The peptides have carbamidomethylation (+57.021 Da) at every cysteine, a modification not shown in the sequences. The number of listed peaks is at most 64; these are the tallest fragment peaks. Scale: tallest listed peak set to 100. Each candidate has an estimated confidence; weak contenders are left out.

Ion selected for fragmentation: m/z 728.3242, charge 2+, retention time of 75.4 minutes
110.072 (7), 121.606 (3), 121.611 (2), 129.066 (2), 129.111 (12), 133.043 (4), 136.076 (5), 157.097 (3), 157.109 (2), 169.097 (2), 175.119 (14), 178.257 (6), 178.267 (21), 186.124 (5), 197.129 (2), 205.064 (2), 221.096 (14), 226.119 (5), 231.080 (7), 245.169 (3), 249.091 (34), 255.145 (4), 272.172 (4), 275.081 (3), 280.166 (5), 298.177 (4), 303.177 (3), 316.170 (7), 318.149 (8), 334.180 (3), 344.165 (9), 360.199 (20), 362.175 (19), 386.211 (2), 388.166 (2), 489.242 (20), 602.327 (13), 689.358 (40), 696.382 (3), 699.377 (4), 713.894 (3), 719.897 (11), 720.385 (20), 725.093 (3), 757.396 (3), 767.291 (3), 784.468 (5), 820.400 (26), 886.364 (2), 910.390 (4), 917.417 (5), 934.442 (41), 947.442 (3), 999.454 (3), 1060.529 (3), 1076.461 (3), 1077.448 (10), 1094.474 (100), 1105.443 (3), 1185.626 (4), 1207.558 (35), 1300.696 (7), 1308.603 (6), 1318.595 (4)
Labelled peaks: 129.066 [internal GA] | 133.043 [immonium C(cam)] | 157.109 [y(1)-H2O] | 175.119 [y(1)] | 221.096 [a(2)] | 231.080 [b(2)-H2O] | 249.091 [b(2)] | 275.081 [internal CN] | 298.177 [b(3)-CH4SO] | 303.177 [y(3)] | 334.180 [a(3)] | 344.165 [b(3)-H2O] | 360.199 [y(4)] | 362.175 [b(3)] | 388.166 [internal ICN] | 489.242 [y(5)] | 602.327 [y(6)] | 689.358 [y(7)] | 767.291 [b(6)] | 820.400 [y(8)] | 917.417 [y(9)-NH3] | 934.442 [y(9)] | 1076.461 [y(10)-H2O] | 1077.448 [y(10)-NH3] | 1094.474 [y(10)] | 1207.558 [y(11)] | 1308.603 [y(12)]
Call: M[+15.9949]TICNMSIEGGAR - 99%
Mods: oxidation on M1
Calculated mass: 1454.6316 Da
Precursor error: +1.5 ppm
Explained intensity: 70%
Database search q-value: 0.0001
Source protein: 3-isopropylmalate dehydratase large subunit (leuC, Q2K376)
Protein's organism: Rhizobium etli
Observed mass: 1454.634 Da
Residues whose order the peaks leave open: G11-A12

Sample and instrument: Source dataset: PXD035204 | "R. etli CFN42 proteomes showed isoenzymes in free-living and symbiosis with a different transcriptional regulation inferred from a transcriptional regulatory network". The material is from Rhizobium etli CFN 42. Sample conditions: strain: CFN42; material: free-living cells; setting: free-living culture; time: 6 h growth; medium: minimal medium with ammonium chloride and succinate. Proteins were cut into peptides with trypsin. The instrument in this experiment was LTQ; ions were fragmented by HCD.